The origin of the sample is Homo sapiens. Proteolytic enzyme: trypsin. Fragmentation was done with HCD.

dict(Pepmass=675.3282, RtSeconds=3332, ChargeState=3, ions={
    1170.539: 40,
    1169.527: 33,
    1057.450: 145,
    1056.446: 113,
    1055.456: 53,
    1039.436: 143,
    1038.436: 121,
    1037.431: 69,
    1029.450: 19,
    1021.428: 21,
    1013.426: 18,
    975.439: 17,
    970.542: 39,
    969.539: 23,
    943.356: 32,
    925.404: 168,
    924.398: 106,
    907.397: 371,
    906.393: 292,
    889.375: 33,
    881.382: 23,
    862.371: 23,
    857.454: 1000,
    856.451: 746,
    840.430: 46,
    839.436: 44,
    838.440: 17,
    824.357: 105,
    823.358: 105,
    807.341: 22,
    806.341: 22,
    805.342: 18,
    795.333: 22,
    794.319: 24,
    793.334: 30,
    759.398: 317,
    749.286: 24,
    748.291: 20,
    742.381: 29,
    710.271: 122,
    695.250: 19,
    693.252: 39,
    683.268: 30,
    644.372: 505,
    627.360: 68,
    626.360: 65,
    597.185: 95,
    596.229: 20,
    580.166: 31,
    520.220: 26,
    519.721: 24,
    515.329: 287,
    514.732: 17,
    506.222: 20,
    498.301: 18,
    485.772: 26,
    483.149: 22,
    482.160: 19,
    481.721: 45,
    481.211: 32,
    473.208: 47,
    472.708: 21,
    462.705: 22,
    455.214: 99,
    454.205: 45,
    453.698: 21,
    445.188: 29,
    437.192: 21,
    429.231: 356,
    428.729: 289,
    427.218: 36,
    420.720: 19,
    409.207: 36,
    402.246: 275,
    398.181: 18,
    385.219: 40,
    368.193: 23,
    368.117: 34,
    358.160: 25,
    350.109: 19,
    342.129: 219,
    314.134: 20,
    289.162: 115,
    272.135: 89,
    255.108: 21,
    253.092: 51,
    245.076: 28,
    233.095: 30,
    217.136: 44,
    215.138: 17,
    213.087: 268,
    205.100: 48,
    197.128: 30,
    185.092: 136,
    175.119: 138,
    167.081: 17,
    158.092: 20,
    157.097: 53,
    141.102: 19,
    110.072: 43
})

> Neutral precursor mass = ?
Evaluating 3 × (m/z − 1.00728) gives 2022.963 Da.

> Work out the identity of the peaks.
175.12 = y1, 289.16 = y2, 402.25 = y3, 515.33 = y4, 644.37 = y5, 759.40 = y6, 856.45 = y7, 428.73 = y7^2, 969.54 = y8, 482.16 = b4, 597.19 = b5, 710.27 = b6, 823.36 = b7, 924.40 = b8, 462.71 = b8^2, 158.09 = y1-NH3, 272.14 = y2-NH3, 385.22 = y3-NH3, 498.30 = y4-NH3, 626.36 = y5-H2O, 838.44 = y7-H2O, 580.17 = b5-NH3, 693.25 = b6-NH3, 805.34 = b7-H2O, 906.39 = b8-H2O, 453.70 = b8-H2O^2, 1037.43 = b9-H2O, 185.09 = int. PD-CO, 197.13 = int. LT-H2O, 205.10 = int. TM-CO, 213.09 = int. PD, 215.14 = int. LT, 233.10 = int. TM, 245.08 = int. DE, 253.09 = int. DH, 342.13 = int. PDE, 358.16 = int. DEI, 368.12 = int. DDH, 455.21 = int. LPDE, 483.15 = int. DDHD, 110.07 = imm(H), 824.36 = b7+i

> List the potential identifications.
{"NDDHDLLTMLPDEILNR": "secure"}

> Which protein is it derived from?
Factor associated with metabolism and energy (CCDC198, Q9NVL8), residues 200 to 216.